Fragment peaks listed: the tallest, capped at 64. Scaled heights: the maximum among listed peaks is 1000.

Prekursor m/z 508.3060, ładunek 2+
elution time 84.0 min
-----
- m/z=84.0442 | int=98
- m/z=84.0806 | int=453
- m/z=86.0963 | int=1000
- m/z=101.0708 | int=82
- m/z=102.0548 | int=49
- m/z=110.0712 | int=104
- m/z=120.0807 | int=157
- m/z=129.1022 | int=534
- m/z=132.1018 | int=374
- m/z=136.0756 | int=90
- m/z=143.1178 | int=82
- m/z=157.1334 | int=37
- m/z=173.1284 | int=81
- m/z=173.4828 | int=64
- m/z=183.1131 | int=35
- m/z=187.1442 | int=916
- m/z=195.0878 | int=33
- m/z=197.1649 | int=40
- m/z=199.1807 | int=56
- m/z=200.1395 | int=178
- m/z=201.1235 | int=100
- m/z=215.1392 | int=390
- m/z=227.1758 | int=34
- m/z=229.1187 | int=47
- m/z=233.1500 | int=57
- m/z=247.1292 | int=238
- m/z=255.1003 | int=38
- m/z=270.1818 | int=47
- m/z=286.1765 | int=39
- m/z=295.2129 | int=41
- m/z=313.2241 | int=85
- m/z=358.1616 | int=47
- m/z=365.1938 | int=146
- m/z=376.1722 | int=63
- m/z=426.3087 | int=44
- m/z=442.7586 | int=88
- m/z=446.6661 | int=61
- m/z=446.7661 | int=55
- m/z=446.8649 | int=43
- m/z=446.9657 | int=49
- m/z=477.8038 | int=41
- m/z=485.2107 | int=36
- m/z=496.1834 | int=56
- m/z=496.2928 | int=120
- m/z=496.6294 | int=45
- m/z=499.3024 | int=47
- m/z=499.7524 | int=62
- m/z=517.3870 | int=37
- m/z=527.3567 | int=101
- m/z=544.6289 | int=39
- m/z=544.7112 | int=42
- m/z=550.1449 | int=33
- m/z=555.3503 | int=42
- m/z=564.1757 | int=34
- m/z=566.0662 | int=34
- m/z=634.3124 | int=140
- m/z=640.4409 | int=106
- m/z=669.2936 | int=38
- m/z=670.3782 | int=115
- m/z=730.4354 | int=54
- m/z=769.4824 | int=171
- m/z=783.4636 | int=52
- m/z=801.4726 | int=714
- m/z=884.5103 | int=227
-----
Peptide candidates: {"TLAKIIEDL": "99%"}
Modifications: none; Formula: C46H82N10O15; Calculated mass: 1014.5961 Da; Precursor mass error: +1.3 ppm; Cleavages seen: 6 of 8; Stretches of unproven order: T1-L2, K4-I5
Interpreted peaks:
- 84.0442: Imm-E-H2O
- 84.0806: Imm-K-NH3
- 86.0963: Imm-L/I
- 102.0548: Imm-E
- 132.1018: y1
- 187.1442: a2
- 199.1807: internal II-CO
- 200.1395: internal AK
- 215.1392: b2
- 227.1758: internal II
- 229.1187: y2-H2O
- 247.1292: y2
- 286.1765: b3
- 313.2241: internal LAK
- 358.1616: y3-H2O
- 376.1722: y3
- 426.3087: internal LAKI
- 442.7586: b8++
- 499.3024: parent-H2O++
- 527.3567: b5
- 640.4409: b6
- 730.4354: y6
- 769.4824: b7
- 783.4636: y7-H2O
- 801.4726: y7
- 884.5103: b8

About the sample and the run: The sample was obtained from Homo sapiens. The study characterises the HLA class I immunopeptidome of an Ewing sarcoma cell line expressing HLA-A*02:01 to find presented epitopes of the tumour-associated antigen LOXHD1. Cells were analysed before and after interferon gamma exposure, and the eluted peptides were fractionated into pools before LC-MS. The sample: run type: fraction series; strain: SK-N-MC expressing HLA-A*02:01; material: cells; health: Ewing sarcoma; treatment: interferon gamma; dose: 100 IU/mL; time: 24 h; extract: HLA class I peptides (bb7.2 immunoprecipitation); fraction: 7. The peptides were analyzed without enzymatic digestion. Instrument = Orbitrap Fusion; fragmentation = HCD.